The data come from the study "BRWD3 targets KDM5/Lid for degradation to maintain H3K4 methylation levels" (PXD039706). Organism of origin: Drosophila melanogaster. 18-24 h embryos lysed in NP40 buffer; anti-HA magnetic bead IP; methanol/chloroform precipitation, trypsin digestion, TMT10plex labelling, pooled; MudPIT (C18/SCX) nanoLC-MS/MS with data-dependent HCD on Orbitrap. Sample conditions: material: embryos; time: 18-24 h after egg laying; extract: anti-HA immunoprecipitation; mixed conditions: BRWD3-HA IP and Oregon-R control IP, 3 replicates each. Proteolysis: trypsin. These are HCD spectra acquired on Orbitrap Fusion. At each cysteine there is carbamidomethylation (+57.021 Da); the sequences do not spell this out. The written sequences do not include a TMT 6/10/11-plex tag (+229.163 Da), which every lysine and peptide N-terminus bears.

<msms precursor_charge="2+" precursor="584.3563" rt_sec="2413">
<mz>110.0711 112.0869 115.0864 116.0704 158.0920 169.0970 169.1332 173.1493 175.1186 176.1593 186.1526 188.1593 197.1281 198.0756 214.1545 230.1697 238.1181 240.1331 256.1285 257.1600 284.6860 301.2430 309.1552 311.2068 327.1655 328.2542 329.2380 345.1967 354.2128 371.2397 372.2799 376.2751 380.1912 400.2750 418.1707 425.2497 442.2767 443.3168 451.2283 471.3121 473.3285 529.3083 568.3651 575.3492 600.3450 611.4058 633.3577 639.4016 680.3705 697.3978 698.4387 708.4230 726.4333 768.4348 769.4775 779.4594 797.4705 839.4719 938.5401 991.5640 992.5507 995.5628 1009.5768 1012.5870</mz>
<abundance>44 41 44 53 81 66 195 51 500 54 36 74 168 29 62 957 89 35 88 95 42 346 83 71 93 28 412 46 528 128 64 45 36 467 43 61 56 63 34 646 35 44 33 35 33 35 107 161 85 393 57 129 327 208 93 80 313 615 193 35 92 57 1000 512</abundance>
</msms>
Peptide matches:
- VAAPASAPVR	confident, 99%
Molecular formula: C49[13C]4H91N14[15N]O14 | Precursor error: +0.5 ppm | Intensity explained: 73% | Cleavages seen: 8 of 9 | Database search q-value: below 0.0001 | Measured neutral mass: 1166.698 Da | Order not shown by the fragments: P8-V9
What each peak is: imm R-NH3 = 112.0869 | y1-NH3 = 158.0920 | int(AP) = 169.0970 | int(PV-CO) = 169.1332 | y1 = 175.1186 | int(PV) = 197.1281 | cleaved tag = 230.1697 | int(PAS-H2O) = 238.1181 | int(AAP) = 240.1331 | int(PAS) = 256.1285 | y2-NH3 = 257.1600 | a1 = 301.2430 | int(APAS) = 327.1655 | b1 = 329.2380 | y3-NH3 = 354.2128 | y3 = 371.2397 | a2 = 372.2799 | b2 = 400.2750 | y4-NH3 = 425.2497 | y4 = 442.2767 | a3 = 443.3168 | b3 = 471.3121 | y5 = 529.3083 | b4 = 568.3651 | prec-H2O 2+ = 575.3492 | y6 = 600.3450 | a5 = 611.4058 | b5 = 639.4016 | y7-NH3 = 680.3705 | y7 = 697.3978 | a6 = 698.4387 | b6-H2O = 708.4230 | b6 = 726.4333 | y8 = 768.4348 | a7 = 769.4775 | b7-H2O = 779.4594 | b7 = 797.4705 | y9 = 839.4719